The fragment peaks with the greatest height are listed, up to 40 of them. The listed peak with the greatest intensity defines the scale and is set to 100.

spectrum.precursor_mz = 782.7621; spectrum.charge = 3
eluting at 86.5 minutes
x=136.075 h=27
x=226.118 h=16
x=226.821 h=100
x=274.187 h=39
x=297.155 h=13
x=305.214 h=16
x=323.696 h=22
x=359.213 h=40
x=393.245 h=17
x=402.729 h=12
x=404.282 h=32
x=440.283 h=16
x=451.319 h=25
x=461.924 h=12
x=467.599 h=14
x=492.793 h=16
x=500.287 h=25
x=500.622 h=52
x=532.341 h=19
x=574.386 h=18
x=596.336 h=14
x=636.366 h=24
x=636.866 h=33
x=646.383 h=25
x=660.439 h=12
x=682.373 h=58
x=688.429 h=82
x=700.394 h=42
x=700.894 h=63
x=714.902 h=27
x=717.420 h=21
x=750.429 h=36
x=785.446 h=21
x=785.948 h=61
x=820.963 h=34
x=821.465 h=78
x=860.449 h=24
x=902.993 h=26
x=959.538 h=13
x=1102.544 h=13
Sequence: [TMTpro]-VGLNPQALFNQGVSLDDVR, probability 90%
PTMs: a TMTpro tag on the N-terminus
Molecular formula: C97[13C]7H169N27[15N]2O32
Mass error: -0.8 ppm
Backbone bonds with an ion: 6 of 18
Neutral mass: 2345.264 Da
Order not shown by the fragments: G2-L3, P5-F9, N10-Q11, G12-D17, V18-R19
Ions assigned: {"b4": 688.429, "y2": 274.187, "b1": 404.282, "y8": 860.449, "b3": 574.386, "cleaved tag": 305.214, "y10": 1102.544, "a4": 660.439}

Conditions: The proteins underwent trypsin digestion. Spectra were acquired on Orbitrap Fusion Lumos.